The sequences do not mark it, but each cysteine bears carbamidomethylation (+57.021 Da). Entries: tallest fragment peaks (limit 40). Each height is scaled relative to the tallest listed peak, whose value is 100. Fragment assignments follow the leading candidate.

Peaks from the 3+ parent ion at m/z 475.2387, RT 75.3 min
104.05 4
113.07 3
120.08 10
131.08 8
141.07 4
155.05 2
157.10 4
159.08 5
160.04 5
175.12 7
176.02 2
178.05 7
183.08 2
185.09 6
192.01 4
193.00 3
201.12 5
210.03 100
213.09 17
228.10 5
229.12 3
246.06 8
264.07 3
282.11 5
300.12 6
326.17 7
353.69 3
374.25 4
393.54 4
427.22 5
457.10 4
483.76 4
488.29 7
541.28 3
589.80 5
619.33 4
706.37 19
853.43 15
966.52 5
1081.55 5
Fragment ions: 175.12 [y1+ +R] | 374.25 [y3+ +AK] | 488.29 [y4+ +N] | 619.33 [y5+ +M] | 706.37 [y6+ +S] | 353.69 [y6++] | 853.43 [y7+ +F] | 427.22 [y7++] | 966.52 [y8+ +L] | 483.76 [y8++] | 1081.55 [y9+ +D] | 541.28 [y9++] | 589.80 [y10++ +P] | 393.54 [y10+++] | 159.08 [b2+ +AS] | 141.07 [b2-H2O+] | 228.10 [b3-H2O+] | 131.08 [a2+] | 282.11 [int. SPD-H2O] | 300.12 [int. SPD] | 326.17 [int. PDL] | 104.05 [immonium M] | 120.08 [immonium F]
Proposed sequence: ASSPDLFSMNAKR
P(correct): 0.99
Modifications: none | Monoisotopic mass: 1422.6925 Da | Bonds covered: 10 of 12 | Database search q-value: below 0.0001 | Organism: Leishmania tarentolae

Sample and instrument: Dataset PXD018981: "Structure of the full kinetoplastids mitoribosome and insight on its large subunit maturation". The study's record names Leishmania tarentolae and Trypanosoma cruzi cruzi. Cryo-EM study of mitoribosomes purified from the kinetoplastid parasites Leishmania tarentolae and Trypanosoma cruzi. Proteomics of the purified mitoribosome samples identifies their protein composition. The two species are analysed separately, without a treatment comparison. Proteins precipitated in cold ammonium acetate/methanol, digested with trypsin, analysed by nanoLC-MS/MS on a Q Exactive Plus with EASY-nanoLC 1000, label-free. The protease used was trypsin. Dissociation method: HCD.